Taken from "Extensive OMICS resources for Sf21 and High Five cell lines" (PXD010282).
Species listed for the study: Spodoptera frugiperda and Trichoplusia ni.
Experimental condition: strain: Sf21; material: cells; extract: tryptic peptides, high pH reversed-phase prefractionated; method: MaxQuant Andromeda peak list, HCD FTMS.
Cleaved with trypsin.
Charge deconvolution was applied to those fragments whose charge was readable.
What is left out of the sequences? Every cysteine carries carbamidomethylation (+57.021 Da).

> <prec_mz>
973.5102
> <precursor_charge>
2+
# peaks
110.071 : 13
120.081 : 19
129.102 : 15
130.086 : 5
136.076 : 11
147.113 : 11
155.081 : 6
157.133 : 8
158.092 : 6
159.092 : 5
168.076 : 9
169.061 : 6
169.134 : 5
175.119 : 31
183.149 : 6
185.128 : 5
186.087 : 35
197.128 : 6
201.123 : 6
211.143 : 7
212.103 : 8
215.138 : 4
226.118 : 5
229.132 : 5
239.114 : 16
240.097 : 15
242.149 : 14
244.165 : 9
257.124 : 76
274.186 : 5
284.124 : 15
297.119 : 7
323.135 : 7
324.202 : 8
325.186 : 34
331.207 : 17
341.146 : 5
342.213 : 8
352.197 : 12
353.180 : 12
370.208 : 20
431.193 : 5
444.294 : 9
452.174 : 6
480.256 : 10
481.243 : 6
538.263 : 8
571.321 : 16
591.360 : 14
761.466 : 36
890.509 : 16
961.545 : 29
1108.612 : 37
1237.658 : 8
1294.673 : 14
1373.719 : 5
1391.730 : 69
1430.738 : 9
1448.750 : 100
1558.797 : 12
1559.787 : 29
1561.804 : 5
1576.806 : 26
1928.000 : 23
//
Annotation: 175.119 = y_1, 274.186 = y_2, 331.207 = y_3, 444.294 = y_4, 591.360 = y_5, 761.466 = y_7, 890.509 = y_8, 961.545 = y_9, 1108.612 = y_10, 1237.658 = y_11, 1294.673 = y_12, 1391.730 = y_13, 1448.750 = y_14, 1576.806 = y_15, 186.087 = b_2, 257.124 = b_3, 370.208 = b_4, 1373.719 = y_13-H2O, 1430.738 = y_14-H2O, 1558.797 = y_15-H2O, 1559.787 = y_15-NH3, 168.076 = b_2-H2O, 169.061 = b_2-NH3, 239.114 = b_3-H2O, 240.097 = b_3-NH3, 352.197 = b_4-H2O, 353.180 = b_4-NH3, 480.256 = b_5-H2O, 481.243 = b_5-NH3, 538.263 = b_6-NH3, 158.092 = a_2, 229.132 = a_3, 342.213 = a_4, 155.081 = internal GP, 157.133 = internal AI-CO, 185.128 = internal AI, 212.103 = internal GPG, 242.149 = internal IQ, 284.124 = internal PGE, 341.146 = internal GPGE, 431.193 = internal PGEF, 120.081 = imm. F
ID: QGAIQGPGEFAEGLFLGVR
Certainty: secure, 99%
PTMs: none
Molecular formula: C88H136N24O26
Theoretical neutral mass: 1945.0058 Da
Explained intensity: 79%
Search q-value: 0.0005
Order not fixed by the main ion series: Q1-G2, G13-L14